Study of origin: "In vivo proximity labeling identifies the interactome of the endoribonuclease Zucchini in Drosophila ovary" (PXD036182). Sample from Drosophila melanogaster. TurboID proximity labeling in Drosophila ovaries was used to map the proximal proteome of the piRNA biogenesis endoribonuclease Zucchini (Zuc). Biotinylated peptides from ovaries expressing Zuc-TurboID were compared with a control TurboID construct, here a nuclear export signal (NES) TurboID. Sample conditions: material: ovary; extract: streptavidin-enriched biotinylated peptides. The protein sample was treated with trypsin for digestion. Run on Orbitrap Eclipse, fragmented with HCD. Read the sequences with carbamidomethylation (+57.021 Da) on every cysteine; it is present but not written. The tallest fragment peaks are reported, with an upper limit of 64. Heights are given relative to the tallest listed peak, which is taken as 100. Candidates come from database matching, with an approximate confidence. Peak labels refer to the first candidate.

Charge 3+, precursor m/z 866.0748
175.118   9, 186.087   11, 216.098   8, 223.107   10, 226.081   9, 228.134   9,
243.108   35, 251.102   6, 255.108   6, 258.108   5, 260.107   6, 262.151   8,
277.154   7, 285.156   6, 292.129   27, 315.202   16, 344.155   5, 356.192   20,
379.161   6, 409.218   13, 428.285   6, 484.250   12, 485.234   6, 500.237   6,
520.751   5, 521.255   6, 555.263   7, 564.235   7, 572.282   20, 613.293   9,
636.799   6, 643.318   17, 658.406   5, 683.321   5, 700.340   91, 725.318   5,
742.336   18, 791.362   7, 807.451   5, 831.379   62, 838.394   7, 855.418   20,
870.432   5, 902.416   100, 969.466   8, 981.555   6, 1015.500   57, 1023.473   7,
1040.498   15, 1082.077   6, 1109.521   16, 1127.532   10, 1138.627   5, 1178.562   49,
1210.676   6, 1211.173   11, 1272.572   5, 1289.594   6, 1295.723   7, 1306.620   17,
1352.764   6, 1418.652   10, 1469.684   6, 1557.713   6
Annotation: y1 = 175.118, y2 = 262.151, y3 = 409.218, y4 = 572.282, y5 = 643.318, y6 = 700.340, y7 = 831.379, y8 = 902.416, y9 = 1015.500, y10 = 1178.562, y11 = 1306.620, y12 = 1469.684, b2 = 243.108, b3 = 356.192, b4 = 484.250, b5 = 613.293, b6 = 742.336, b7 = 855.418, b8 = 969.466, b9 = 1040.498, b10 = 1127.532, b12 = 1418.652, y11-NH3 = 1289.594, b2-NH3 = 226.081, b7-NH3 = 838.394, b9-NH3 = 1023.473, b10-H2O = 1109.521, b11-H2O = 1272.572, int. NA = 186.087, int. SY-CO = 223.107, int. IN = 228.134, int. SY = 251.102, int. QE = 258.108, int. AMG = 260.107, int. YL = 277.154, int. YQ = 292.129, int. SYQ = 379.161, int. IQEE = 500.237
Sequence: NQIQEEINASYQYLAMGAYFSR (prob. 0.99)
Molecular formula: C115H170N30O37S | Mass error: -1.5 ppm | Explained intensity: 82% | Bonds covered: 20 of 21 | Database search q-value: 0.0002 | Neutral mass: 2595.203 Da | Residues the ladder does not order: N1-Q2